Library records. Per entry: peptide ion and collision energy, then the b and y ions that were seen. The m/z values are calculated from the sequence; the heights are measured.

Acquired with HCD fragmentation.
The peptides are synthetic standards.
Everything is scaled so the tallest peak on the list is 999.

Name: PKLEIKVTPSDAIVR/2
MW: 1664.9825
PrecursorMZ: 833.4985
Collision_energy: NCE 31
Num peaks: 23
175.119 230 y1
226.155 420 b2
274.187 20 y2
339.239 340 b3
458.309 440 y4
468.282 480 b4
543.319 60 y10²⁺
581.366 539 b5
599.861 70 y11²⁺
640.366 30 b12²⁺
709.461 200 b6
720.925 250 y13²⁺
757.420 639 y7
784.972 110 y14²⁺
808.529 290 b7
858.468 939 y8
909.577 160 b8
957.536 999 y9
1085.631 889 y10
1198.715 390 y11
1208.688 70 b11
1327.758 200 y12
1440.842 90 y13

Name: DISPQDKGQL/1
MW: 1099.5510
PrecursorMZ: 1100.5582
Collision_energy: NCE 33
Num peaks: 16
229.118 70 b2
260.160 20 y2
316.150 70 b3
317.182 30 y3
413.203 30 b4
445.277 569 y4
541.262 40 b5
560.304 410 y5
656.289 50 b6
688.362 40 y6
784.384 50 b7
785.415 999 y7
841.405 230 b8
872.447 280 y8
969.464 230 b9
985.531 40 y9

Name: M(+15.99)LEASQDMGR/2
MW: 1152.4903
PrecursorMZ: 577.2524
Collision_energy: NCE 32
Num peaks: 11
175.119 110 y1
232.140 70 y2
261.127 460 b2
363.181 330 y3
390.169 250 b3
478.208 100 y4
606.266 130 y5
693.298 460 y6
764.336 869 y7
893.378 999 y8
1006.462 180 y9

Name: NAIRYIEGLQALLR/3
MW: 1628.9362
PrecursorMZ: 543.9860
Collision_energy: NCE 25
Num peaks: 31
175.119 100 y1
186.087 210 b2
236.666 10 y4²⁺
288.203 150 y2
299.171 110 b3
300.695 170 y5²⁺
309.672 50 b5²⁺
357.237 70 y6²⁺
366.214 40 b6²⁺
385.748 40 y7²⁺
401.287 300 y3
430.735 100 b7²⁺
450.269 30 y8²⁺
455.272 30 b4
459.246 210 b8²⁺
472.324 879 y4
515.788 100 b9²⁺
579.817 90 b10²⁺
600.383 999 y5
615.336 100 b11²⁺
618.336 100 b5
666.393 170 y11²⁺
713.467 60 y6
722.935 629 y12²⁺
731.420 150 b6
758.454 110 y13²⁺
770.488 270 y7
860.462 180 b7
899.531 130 y8
917.484 440 b8
1030.568 170 b9

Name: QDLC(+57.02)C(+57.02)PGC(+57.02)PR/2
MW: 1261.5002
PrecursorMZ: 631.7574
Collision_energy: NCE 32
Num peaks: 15
175.119 50 y1
244.093 190 b2
272.172 180 y2
293.642 30 y5²⁺
357.177 170 b3
373.657 40 y6²⁺
432.202 30 y3
453.673 40 y7²⁺
489.224 90 y4
517.208 40 b4
586.277 999 y5
746.307 460 y6
906.338 370 y7
1019.422 220 y8
1134.449 80 y9

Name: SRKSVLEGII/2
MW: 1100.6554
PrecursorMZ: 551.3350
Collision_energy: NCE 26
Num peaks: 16
132.102 80 y1
244.140 20 b2
245.186 60 y2
302.207 20 y3
336.214 20 b6²⁺
372.235 10 b3
400.735 100 b7²⁺
429.246 280 b8²⁺
431.250 20 y4
459.267 10 b4
485.788 999 b9²⁺
558.336 50 b5
671.420 130 b6
800.462 180 b7
857.484 230 b8
970.568 120 b9

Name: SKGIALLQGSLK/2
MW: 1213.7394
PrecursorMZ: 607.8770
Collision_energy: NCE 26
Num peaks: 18
147.113 62 y1
216.134 531 b2
260.197 31 y2
273.156 94 b3
386.240 219 b4
404.250 94 y4
457.277 94 b5
532.309 125 y5
564.361 125 y11²⁺
570.361 125 b6
645.393 250 y6
683.445 62 b7
758.477 250 y7
811.504 62 b8
829.514 687 y8
942.598 125 y9
999.620 999 y10
1068.641 31 b11

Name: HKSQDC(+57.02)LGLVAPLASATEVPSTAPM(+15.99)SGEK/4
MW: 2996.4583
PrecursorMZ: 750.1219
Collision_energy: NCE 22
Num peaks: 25
332.652 26 y6²⁺
497.598 26 b14³⁺
510.737 526 y10²⁺
520.253 53 b9²⁺
526.608 53 b15³⁺
560.271 79 y11²⁺
569.787 105 b10²⁺
583.970 105 b17³⁺
605.306 158 b11²⁺
660.007 53 b19³⁺
664.297 158 y6
710.374 53 b13²⁺
721.369 26 b21³⁺
735.334 79 y7
745.893 184 b14²⁺
789.409 53 b15²⁺
824.927 131 b16²⁺
836.382 53 y8
875.451 79 b17²⁺
894.938 26 y18²⁺
923.414 53 y9
939.973 579 b18²⁺
989.507 342 b19²⁺
1020.467 999 y10
1119.535 53 y11

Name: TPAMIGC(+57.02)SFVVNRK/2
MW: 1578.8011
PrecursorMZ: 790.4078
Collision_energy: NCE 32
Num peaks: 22
147.113 60 y1
199.108 200 b2
270.145 460 b3
303.214 50 y2
401.185 360 b4
417.257 70 y3
514.269 100 b5
516.325 100 y4
571.291 40 b6
590.319 80 y10²⁺
615.394 50 y5
655.839 80 y11²⁺
691.358 70 y12²⁺
739.884 200 y13²⁺
762.462 80 y6
849.494 150 y7
1009.525 160 y8
1066.546 999 y9
1179.630 509 y10
1310.671 200 y11
1381.708 180 y12
1478.761 40 y13

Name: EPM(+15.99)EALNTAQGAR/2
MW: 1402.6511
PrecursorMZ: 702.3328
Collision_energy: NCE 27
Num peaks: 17
175.119 90 y1
227.103 10 b2
246.156 30 y2
303.178 270 y3
374.138 20 b3
431.236 200 y4
502.273 250 y5
574.218 20 b5
589.285 120 y11²⁺
603.321 350 y6
637.812 150 y12²⁺
687.302 20 b6
717.364 999 y7
830.448 909 y8
901.485 400 y9
1030.528 190 y10
1177.563 60 y11